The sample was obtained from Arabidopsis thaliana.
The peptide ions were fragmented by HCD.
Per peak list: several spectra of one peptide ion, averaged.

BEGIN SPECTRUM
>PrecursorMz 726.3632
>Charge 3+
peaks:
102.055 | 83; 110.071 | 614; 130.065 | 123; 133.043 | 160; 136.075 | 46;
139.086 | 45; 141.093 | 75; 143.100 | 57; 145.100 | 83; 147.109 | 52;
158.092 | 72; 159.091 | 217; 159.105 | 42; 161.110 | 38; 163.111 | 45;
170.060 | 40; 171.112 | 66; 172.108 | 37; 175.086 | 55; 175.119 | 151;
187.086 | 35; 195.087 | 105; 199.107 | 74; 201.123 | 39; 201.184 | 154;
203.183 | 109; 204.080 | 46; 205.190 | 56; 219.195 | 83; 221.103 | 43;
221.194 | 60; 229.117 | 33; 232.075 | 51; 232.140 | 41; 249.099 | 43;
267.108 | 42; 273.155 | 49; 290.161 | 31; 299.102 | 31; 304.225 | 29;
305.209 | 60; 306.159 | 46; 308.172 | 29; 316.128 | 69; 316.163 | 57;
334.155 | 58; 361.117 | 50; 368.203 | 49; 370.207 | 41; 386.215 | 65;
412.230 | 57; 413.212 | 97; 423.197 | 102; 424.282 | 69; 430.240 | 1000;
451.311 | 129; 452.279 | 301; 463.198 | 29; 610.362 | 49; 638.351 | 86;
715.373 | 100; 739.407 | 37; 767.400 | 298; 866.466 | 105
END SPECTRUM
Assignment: [iTRAQ8plex]-FWEVVC[Carbamidomethyl]AEHGIDPTGR
Chance of being right: 0.99
Matched intensity: 71%
Interpreted peaks: 102.055 is imm(E) | 110.071 is imm(H) | 133.043 is imm(C(cam)) | 158.092 is y1-NH3 | 159.091 is imm(W) | 171.112 is GI internal | 175.119 is y1 | 195.087 is HG internal | 199.107 is PT internal | 201.123 is EV-CO internal | 204.080 is C[Carbamidomethyl]A-CO internal | 229.117 is EV internal | 232.075 is C[Carbamidomethyl]A internal | 232.140 is y2 | 249.099 is EH-H2O internal | 267.108 is EH internal | 305.209 is intact tag | 308.172 is HGI internal | 316.128 is WE internal | 316.163 is y3-NH3 | 361.117 is C[Carbamidomethyl]AE internal | 412.230 is y4-H2O | 413.212 is y4-NH3 | 423.197 is HGID internal | 424.282 is a1 | 430.240 is y4 | 452.279 is b1 | 610.362 is a2 | 638.351 is b2 | 715.373 is y7 | 739.407 is a3 | 767.400 is b3 | 866.466 is b4